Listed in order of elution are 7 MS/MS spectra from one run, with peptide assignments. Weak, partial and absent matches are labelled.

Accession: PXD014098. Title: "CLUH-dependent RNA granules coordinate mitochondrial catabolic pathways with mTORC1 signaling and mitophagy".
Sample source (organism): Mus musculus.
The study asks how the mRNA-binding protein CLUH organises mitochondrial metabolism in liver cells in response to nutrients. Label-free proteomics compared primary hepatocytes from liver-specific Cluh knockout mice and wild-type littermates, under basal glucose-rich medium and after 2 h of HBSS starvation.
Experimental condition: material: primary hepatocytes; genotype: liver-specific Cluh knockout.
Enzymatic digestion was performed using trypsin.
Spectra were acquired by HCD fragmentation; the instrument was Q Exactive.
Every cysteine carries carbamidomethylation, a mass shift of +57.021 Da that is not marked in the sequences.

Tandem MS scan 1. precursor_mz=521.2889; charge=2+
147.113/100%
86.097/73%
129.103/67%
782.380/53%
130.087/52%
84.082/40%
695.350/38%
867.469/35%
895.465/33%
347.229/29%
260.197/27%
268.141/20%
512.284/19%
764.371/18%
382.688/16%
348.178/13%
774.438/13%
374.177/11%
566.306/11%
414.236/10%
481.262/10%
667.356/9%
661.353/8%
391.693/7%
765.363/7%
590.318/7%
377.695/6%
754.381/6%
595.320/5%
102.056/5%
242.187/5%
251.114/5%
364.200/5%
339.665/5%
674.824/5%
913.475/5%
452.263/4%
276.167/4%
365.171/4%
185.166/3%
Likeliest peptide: (-17.03)-QRIANESLK [secure, 99%]
Modifications: cyclisation to pyroglutamate on the N-terminus
Explained peaks:
- immonium K-NH3, 84.082
- immonium L/I, 86.097
- immonium E, 102.056
- y1-H2O, 129.103
- y1-NH3, 130.087
- y1, 147.113
- y2-H2O, 242.187
- b2-NH3, 251.114
- y2, 260.197
- b2, 268.141
- b6-NH3^2+, 339.665
- y3, 347.229
- b6^2+, 348.178
- b3-NH3, 364.200
- b7-H2O^2+, 382.688
- b7^2+, 391.693
- b4, 452.263
- precursor-H2O^2+, 512.284
- b5, 566.306
- y5, 590.318
- y6, 661.353
- a6, 667.356
- b6, 695.350
- a7, 754.381
- b7-H2O, 764.371
- y7, 774.438
- b7, 782.380
- a8, 867.469
- b8, 895.465

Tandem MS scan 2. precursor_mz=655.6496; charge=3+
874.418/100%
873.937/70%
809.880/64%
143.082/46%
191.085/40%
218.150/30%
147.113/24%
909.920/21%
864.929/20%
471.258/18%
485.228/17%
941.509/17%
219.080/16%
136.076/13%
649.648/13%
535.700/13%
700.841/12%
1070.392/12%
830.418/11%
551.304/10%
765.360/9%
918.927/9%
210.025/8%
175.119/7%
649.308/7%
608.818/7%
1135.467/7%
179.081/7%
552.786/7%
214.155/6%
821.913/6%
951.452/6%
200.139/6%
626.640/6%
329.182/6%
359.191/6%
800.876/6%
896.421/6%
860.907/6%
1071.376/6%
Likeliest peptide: SMSSLQDDRDRVIDEAK [secure, 99%]
Modifications: none | Source protein: Golgb1 protein (Golgb1, B2RWW2) | Position in protein: 2181-2197 | Protein's organism: Mus musculus
Explained peaks:
- y1, 147.113
- a2, 191.085
- y2-H2O, 200.139
- y2, 218.150
- b2, 219.080
- y3-H2O, 329.182
- y9^2+, 551.304
- y10^2+, 608.818
- y16^3+, 626.640
- precursor-H2O^3+, 649.648
- b14-H2O^2+, 800.876
- b14^2+, 809.880
- y14-NH3^2+, 821.913
- y14^2+, 830.418
- y15-H2O^2+, 864.929
- y15^2+, 873.937
- b16^2+, 909.920
- b10, 1135.467

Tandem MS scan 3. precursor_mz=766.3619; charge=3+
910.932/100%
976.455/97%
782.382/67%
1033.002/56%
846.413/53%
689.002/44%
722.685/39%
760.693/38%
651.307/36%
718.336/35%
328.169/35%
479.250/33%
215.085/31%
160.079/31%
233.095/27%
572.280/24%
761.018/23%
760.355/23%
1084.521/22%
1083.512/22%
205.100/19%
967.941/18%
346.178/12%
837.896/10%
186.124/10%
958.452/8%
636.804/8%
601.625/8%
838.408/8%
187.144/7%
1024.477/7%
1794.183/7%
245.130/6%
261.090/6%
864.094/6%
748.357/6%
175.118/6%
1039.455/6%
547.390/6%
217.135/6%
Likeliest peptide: MTIMEQKYEGEYRYVNSR [secure, 99%]
Modifications: none | Source protein: ATP-binding cassette sub-family D member 3 (Abcd3, P55096) | Position in protein: 254-271 | Protein's organism: Mus musculus
Explained peaks:
- y1, 175.118
- a2, 205.100
- b2-H2O, 215.085
- b2, 233.095
- internal-IM, 245.130
- internal-ME, 261.090
- b3-H2O, 328.169
- b3, 346.178
- y7^2+, 479.250
- y9^2+, 572.280
- y10^2+, 636.804
- y15^3+, 651.307
- y16^3+, 689.002
- y11^2+, 718.336
- y17^3+, 722.685
- precursor-H2O^3+, 760.355
- precursor-NH3^3+, 760.693
- y12^2+, 782.382
- y13-NH3^2+, 837.896
- y13^2+, 846.413
- y14^2+, 910.932
- y15-NH3^2+, 967.941
- y15^2+, 976.455
- y16-NH3^2+, 1024.477
- y16^2+, 1033.002
- y17^2+, 1083.512

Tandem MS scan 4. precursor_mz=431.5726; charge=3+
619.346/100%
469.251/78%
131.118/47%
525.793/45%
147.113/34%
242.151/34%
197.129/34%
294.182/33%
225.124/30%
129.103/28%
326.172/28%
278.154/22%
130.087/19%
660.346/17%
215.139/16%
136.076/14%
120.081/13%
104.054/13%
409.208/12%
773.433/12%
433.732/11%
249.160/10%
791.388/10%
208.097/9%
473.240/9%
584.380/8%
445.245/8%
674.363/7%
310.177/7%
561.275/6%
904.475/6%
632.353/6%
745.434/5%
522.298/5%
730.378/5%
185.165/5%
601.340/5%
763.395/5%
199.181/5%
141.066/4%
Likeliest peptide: ELIARGEFVMK [secure, 99%]
Modifications: none | Source protein: Electron transfer flavoprotein regulatory factor 1 (Etfrf1, Q91V16) | Position in protein: 52-62 | Protein's organism: Mus musculus
Explained peaks:
- immonium M, 104.054
- immonium F, 120.081
- y1-H2O, 129.103
- y1-NH3, 130.087
- y1, 147.113
- a2, 215.139
- b2-H2O, 225.124
- y2, 278.154
- y7^2+, 433.732
- y8^2+, 469.251
- y9^2+, 525.793

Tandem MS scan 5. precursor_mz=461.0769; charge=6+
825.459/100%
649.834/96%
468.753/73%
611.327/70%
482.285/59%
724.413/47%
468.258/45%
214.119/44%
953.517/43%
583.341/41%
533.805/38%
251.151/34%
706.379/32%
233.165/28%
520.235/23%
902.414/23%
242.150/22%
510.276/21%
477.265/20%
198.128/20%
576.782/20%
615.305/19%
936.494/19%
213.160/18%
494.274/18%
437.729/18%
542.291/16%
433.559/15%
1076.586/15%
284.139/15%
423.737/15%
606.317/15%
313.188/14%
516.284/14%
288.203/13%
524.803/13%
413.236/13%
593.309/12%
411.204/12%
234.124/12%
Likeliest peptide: IHKPDPWLSEFLSQYRETHHIK [probable, 90%]
Modifications: none | Source protein: Peroxisomal bifunctional enzyme (Ehhadh, Q9DBM2) | Position in protein: 584-605 | Protein's organism: Mus musculus
Explained peaks:
- b2, 251.151
- y10^3+, 433.559
- b7^2+, 437.729
- b8^2+, 494.274
- y8^2+, 542.291
- b10-H2O^2+, 593.309
- y9^2+, 606.317
- y10^2+, 649.834
- y11^2+, 706.379
Likely co-fragmented peptide: NVVLQTLEGHLR, 3+, precursor 460.27. Ions: b2 214.119, y2 288.203, b3 313.188, y4 482.285, y5 611.327, y6 724.413, y7 825.459, y8 953.517

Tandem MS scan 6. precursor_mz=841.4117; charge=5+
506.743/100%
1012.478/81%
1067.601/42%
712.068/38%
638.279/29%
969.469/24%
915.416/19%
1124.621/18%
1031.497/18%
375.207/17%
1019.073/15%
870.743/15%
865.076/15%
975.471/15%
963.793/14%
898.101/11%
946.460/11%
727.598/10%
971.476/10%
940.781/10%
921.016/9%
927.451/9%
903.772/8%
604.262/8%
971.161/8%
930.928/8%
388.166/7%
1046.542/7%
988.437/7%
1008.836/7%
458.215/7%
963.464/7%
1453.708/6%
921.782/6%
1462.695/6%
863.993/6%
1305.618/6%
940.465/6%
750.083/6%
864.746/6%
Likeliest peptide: QSDELALVRQQLSDMRSHVEDGDVAGSPAVPPAEQDPMK [uncertain, 60%]
Explained peaks:
- y3, 375.207
- y8^2+, 458.215
- y9^2+, 506.743
- internal-PPAEQD, 638.279
- b23^3+, 870.743
- b24^3+, 903.772
- y8, 915.416
- b25^3+, 927.451
- b26^3+, 946.460
- b27^3+, 975.471
- y9, 1012.478
- b29^3+, 1031.497
- b23^2+, 1305.618
- b27-H2O^2+, 1453.708
- b27^2+, 1462.695

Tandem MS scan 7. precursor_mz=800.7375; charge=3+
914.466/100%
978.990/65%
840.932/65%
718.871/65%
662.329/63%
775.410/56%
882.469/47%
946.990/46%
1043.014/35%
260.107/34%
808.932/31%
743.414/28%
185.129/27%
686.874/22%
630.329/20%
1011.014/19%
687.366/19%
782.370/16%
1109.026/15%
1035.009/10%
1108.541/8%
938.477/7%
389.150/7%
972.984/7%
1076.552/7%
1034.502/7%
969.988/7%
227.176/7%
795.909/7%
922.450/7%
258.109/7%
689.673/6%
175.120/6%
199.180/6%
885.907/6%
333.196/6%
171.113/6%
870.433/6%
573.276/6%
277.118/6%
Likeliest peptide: LAMQEFMILPVGASSFREAM(+15.99)R [probable, 90%]
Modifications: oxidation on M20
Explained peaks:
- y1, 175.120
- b2, 185.129
- internal-IL-CO, 199.180
- internal-IL, 227.176
- internal-QE, 258.109
- internal-MQ, 260.107
- internal-EF, 277.118
- internal-MQE, 389.150
- b5, 573.276
- y12-CH4SO^2+, 630.329
- y12^2+, 662.329
- y13-CH4SO^2+, 686.874
- y13^2+, 718.871
- y14-CH4SO^2+, 743.414
- y14^2+, 775.410
- y15-CH4SO^2+, 808.932
- y15^2+, 840.932
- y16-CH4SO^2+, 882.469
- y16^2+, 914.466
- y17-CH4SO^2+, 946.990
- y17-H2O^2+, 969.988
- y17^2+, 978.990
- y18-CH4SO^2+, 1011.014
- y18-NH3^2+, 1034.502
- y18-NH3^2+ isotope, 1035.009
- y18^2+, 1043.014
- y19^2+, 1108.541